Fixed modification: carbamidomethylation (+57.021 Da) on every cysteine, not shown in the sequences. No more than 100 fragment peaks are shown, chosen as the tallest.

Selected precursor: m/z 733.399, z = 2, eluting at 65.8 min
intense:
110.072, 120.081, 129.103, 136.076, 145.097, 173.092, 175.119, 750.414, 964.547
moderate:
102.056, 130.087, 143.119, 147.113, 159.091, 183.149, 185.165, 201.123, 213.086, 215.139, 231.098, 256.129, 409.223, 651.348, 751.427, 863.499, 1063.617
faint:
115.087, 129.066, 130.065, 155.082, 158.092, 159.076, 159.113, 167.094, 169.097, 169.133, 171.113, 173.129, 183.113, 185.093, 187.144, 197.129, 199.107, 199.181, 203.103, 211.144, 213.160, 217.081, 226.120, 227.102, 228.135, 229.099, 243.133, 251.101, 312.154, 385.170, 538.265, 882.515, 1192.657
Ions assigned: 175.119 y1 | 409.223 y3 | 538.265 y4 | 651.348 y5 | 750.414 y6 | 863.499 y7 | 964.547 y8 | 1063.617 y9 | 1192.657 y10 | 173.092 b2 | 158.092 y1-NH3 | 155.082 b2-H2O | 256.129 b3-H2O | 385.170 b4-H2O | 145.097 a2 | 173.129 int. VT-CO | 183.113 int. VT-H2O | 185.165 int. IV-CO | 187.144 int. TI-CO | 197.129 int. TI-H2O | 201.123 int. VT | 203.103 int. TE-CO | 213.086 int. TE-H2O | 213.160 int. IV | 215.139 int. TI | 231.098 int. TE | 243.133 int. IE | 102.056 imm E | 136.076 imm Y
Match: TATEVTIVIEAYR
Estimated confidence: 0.99
Also possible: n/a
Formula: C65H108N16O22
Matched intensity: 56%
Cleavages seen: 10 of 12
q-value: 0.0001
Protein match: Aluminum induced protein with YGL and LRDR motifs (At3g22850, Q9LIL3)
Location: 98-110
Taxon: Arabidopsis thaliana
Neutral mass: 1464.783 Da

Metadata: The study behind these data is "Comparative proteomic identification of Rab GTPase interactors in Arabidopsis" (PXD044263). The sample is from Arabidopsis thaliana. Sample conditions: strain: Col-0; material: roots; treatment: naphthyl acetic acid; dose: 5 µM; time: 3 days after treatment (17 days growth); medium: 0.3x Murashige and Skoog, 1% sucrose, liquid; extract: anti-GFP co-immunoprecipitation of crosslinked microsomes. Proteolysis was carried out with trypsin. Instrument used: Q Exactive.